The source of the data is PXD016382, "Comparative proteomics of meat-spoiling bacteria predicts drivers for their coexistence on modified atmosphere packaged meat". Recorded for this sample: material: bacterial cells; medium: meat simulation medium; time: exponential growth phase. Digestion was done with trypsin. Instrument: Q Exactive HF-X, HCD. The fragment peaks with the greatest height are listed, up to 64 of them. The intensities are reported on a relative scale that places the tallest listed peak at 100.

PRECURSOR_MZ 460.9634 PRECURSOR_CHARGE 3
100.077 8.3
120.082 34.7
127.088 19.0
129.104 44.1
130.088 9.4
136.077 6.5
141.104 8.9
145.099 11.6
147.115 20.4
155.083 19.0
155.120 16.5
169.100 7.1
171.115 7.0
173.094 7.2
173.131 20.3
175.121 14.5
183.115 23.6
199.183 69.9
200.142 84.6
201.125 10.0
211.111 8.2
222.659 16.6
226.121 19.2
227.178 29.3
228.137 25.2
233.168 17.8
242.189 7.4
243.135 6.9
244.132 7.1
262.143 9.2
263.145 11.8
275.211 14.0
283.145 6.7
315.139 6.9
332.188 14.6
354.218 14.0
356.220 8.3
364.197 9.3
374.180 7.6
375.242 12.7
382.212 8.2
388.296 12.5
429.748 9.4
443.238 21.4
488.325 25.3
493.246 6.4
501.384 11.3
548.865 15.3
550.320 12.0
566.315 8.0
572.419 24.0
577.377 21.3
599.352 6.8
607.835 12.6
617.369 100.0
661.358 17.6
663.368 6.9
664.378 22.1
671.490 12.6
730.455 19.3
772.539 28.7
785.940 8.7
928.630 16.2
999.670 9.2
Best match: NLGPAGVTVAIIKK (0.99)
Mods: none
Precursor mass error: +13.3 ppm
Explained intensity: 36%
Precursor neutral mass: 1379.868 Da
Fragment matches:
m/z 129.104: y1-H2O
m/z 130.088: y1-NH3
m/z 147.115: y1
m/z 200.142: a2
m/z 211.111: b2-NH3
m/z 226.121: int(GPA)
m/z 228.137: b2
m/z 275.211: y2
m/z 283.145: int(GPAG)
m/z 354.218: a4
m/z 382.212: b4
m/z 388.296: y3
m/z 493.246: b6-NH3
m/z 501.384: y4
m/z 548.865: y11^2
m/z 572.419: y5
m/z 577.377: y12^2
m/z 671.490: y6
m/z 772.539: y7
m/z 928.630: y9
m/z 999.670: y10